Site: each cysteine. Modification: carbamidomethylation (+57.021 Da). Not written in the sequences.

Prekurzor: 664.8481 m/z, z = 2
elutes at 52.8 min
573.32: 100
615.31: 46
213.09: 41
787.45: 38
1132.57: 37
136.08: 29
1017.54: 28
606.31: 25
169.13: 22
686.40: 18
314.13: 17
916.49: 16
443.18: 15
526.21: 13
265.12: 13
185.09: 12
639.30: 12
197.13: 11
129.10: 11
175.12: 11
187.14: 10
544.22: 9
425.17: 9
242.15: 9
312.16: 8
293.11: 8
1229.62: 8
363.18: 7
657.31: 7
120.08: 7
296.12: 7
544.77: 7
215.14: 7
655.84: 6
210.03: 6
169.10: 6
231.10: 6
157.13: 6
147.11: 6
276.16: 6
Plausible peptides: not identified
Observed mass: 1327.682 Da

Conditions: Organism(s): Porites lobata. Reciprocal transplant experiment with lobe coral colonies from a polluted nearshore site and a less polluted offshore site, testing whether the populations are locally adapted. Fragments of three colonies per population were back- or cross-transplanted for 30 days (4 origin-by-site treatments) and the coral host proteome was compared. Experimental condition: material: coral fragment; extract: host S9 post-mitochondrial protein fraction, tryptic digest. The digesting enzyme was trypsin. Spectra from Q Exactive, fragmentation method HCD.